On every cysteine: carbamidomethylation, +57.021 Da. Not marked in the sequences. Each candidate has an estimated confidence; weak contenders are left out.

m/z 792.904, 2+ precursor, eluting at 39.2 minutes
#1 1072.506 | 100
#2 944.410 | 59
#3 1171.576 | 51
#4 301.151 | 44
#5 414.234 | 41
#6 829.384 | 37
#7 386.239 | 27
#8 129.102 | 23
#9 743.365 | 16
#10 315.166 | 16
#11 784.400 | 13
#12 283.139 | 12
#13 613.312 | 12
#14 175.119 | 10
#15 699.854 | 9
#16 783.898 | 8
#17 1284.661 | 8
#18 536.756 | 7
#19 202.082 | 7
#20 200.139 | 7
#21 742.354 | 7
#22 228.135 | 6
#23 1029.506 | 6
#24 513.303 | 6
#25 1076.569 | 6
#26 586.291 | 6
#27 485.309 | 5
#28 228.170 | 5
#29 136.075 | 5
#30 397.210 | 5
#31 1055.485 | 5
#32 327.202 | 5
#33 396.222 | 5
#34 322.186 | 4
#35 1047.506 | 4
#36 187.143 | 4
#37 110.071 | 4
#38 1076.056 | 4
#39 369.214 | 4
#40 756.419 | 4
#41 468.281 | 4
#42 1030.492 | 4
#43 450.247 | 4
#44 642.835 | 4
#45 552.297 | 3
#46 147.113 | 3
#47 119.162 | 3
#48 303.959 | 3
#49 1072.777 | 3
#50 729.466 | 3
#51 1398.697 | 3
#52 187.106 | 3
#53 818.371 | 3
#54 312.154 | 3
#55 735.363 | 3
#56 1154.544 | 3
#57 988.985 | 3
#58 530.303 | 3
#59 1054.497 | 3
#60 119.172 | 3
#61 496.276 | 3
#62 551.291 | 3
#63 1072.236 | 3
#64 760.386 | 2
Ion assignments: 175.119 [y1 +R]; 322.186 [y2 +F]; 450.247 [y3 +Q]; 613.312 [y4 +Y]; 742.354 [y5 +E]; 829.384 [y6 +S]; 944.410 [y7 +D]; 1072.506 [y8 +K]; 536.756 [y8++]; 1171.576 [y9 +V]; 586.291 [y9++]; 1284.661 [y10 +L]; 642.835 [y10++]; 1398.697 [y11 +N]; 699.854 [y11++]; 743.365 [y12++ +S]; 187.106 [b2 +VS]; 301.151 [b3 +N]; 414.234 [b4 +L]; 513.303 [b5 +V]; 756.419 [b7 +KD]; 1054.497 [y8-H2O]; 1055.485 [y8-NH3]; 1154.544 [y9-NH3]; 283.139 [b3-H2O]; 396.222 [b4-H2O]; 397.210 [b4-NH3]; 496.276 [b5-NH3]; 386.239 [a4]; 485.309 [a5]; 783.898 [parent-H2O++]; 784.400 [parent-NH3++]; 200.139 [NL-CO internal]; 202.082 [SN internal]; 228.135 [NL internal]; 228.170 [VK internal]; 315.166 [SNL internal]; 327.202 [NLV internal]; 136.075 [imm(Y)]
Potential peptides:
#1 VSNLVKDSEYQFR (0.99)
Modified residues: none; Molecular formula: C70H109N19O23; Explained intensity: 84%; Order taken from the database: none

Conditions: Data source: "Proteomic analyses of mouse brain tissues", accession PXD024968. Taxonomy: Mus musculus. Proteolysis was carried out with trypsin. The instrument was Q Exactive HF, and the fragmentation method was HCD.